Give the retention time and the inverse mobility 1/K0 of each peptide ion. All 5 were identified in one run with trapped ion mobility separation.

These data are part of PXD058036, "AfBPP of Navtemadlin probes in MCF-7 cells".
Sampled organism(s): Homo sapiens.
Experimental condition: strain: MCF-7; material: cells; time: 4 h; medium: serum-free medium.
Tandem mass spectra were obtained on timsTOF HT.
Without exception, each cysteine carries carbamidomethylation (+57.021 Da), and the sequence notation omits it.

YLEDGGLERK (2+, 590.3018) RT 5.6 min; 1/K0 = 0.873
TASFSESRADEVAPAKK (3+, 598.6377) RT 4.9 min; 1/K0 = 0.869
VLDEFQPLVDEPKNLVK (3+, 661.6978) RT 15.6 min; 1/K0 = 0.915
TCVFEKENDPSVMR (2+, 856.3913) RT 7.7 min; 1/K0 = 1.091
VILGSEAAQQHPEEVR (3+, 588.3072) RT 7.2 min; 1/K0 = 0.873